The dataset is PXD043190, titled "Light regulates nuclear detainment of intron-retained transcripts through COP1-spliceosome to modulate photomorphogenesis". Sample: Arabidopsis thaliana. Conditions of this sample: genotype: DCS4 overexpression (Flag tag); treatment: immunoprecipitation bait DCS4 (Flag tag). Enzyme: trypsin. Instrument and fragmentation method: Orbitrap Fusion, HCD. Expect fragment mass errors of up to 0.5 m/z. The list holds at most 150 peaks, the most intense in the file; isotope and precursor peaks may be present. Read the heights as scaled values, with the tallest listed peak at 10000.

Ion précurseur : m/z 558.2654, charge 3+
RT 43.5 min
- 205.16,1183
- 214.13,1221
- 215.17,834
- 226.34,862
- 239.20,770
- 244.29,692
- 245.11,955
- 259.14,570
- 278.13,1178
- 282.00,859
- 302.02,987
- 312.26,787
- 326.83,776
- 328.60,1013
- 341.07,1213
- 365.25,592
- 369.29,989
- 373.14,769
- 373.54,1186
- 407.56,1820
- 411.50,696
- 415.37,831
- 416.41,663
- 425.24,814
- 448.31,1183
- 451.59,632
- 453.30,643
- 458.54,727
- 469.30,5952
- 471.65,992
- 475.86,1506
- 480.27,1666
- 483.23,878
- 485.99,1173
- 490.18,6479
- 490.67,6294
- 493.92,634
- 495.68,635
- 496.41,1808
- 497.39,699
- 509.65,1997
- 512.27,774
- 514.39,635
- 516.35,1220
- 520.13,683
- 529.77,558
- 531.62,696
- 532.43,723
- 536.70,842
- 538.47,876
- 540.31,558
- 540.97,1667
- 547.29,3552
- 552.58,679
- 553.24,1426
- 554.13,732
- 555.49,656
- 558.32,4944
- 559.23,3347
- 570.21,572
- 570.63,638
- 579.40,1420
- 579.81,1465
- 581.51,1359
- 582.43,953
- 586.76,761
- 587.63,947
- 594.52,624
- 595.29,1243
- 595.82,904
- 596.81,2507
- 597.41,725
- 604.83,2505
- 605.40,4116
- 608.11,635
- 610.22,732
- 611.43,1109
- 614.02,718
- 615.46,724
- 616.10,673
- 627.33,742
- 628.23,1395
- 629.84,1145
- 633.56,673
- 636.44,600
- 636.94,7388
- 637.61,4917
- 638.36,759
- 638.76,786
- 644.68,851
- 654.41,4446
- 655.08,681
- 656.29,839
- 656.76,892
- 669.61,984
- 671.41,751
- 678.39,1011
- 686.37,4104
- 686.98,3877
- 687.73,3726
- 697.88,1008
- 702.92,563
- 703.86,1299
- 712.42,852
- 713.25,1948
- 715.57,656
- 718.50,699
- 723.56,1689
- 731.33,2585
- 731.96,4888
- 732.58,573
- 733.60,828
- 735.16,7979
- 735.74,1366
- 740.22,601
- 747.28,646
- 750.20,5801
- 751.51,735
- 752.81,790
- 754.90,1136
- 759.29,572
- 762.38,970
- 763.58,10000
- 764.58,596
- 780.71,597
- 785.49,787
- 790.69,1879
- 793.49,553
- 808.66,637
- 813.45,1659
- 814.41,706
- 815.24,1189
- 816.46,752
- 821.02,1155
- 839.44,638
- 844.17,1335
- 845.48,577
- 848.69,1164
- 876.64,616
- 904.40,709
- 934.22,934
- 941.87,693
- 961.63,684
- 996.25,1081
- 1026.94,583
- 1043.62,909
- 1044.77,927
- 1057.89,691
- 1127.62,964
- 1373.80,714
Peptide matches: {"FGPVDTSRPGM[Oxidation]FSMK": "98%"}
Modifications: oxidation on M11 | Chemical formula: C73H113N19O22S2 | Calculated mass: 1671.7749 Da | Precursor mass error: -0.3 ppm | Bond coverage: 9 of 14 | Source protein: Acyl-CoA-binding domain-containing protein 6 (ACBP6, P57752) | Residues: 38-52 | Organism: Arabidopsis thaliana | Order not fixed by the main ion series: T6-R8, P9-M11, M14-K15
Ions assigned:
278.13: y2 +MK
365.25: y3 +S
512.27: y4 +F
813.45: y7 +PGM[Oxidation]
407.56: y7(2+)
579.40: y10(2+) +TSR
636.94: y11(2+) +D
686.37: y12(2+) +V
735.16: y13(2+) +P
490.67: y13(3+)
763.58: y14(2+) +G
205.16: b2 +FG
302.02: b3 +P
516.35: b5 +VD
581.51: b11(2+)
814.41: y7 isotope